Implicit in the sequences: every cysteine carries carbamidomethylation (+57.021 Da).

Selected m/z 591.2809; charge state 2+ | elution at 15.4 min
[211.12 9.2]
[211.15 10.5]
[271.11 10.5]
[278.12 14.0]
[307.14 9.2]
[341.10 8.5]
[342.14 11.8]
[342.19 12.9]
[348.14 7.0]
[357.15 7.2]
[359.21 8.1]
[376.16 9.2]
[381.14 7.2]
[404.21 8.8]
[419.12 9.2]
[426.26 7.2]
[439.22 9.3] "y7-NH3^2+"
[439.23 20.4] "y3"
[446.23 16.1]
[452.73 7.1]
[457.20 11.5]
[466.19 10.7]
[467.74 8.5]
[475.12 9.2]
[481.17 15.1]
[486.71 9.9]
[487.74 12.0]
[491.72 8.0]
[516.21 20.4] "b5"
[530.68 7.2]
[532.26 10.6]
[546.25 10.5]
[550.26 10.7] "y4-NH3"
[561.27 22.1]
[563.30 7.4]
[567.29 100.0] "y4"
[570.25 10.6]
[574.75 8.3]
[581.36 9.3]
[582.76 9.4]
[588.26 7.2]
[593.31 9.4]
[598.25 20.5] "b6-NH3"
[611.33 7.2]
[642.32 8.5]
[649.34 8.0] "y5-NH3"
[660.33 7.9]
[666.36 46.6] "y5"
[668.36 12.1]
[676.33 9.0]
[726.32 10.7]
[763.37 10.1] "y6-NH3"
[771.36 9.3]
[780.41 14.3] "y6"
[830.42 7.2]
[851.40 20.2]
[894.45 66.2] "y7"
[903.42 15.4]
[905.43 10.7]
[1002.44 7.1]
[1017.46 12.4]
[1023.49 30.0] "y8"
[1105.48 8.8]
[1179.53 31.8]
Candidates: {"SAENNVQYTR": "secure, 99%"}
PTMs: none | Chemical formula: C48H76N16O19 | Theoretical neutral mass: 1180.5473 Da | Precursor mass error: -0.0 ppm | Matched intensity: 39% | Backbone bonds with an ion: 6 of 9 | Source protein: Acylamino-acid-releasing enzyme (CCNA_03355, A0A0H3CC42) | Protein positions: 108-117 | Observed mass: 1180.547 Da | Order taken from the database: S1-A2, Y8-R10
Likely interfering peptide: YNGGEVDSPSR (2+), giving b2 278.12, y5 561.27, y6 660.33, y9 903.42, y10 1017.46

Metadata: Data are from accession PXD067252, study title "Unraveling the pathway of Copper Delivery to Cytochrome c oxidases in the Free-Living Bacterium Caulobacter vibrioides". Derived from Caulobacter vibrioides NA1000. Sample details: strain: NA1000; material: whole cells. Digestion enzyme: trypsin. Instrument for these spectra: timsTOF Pro.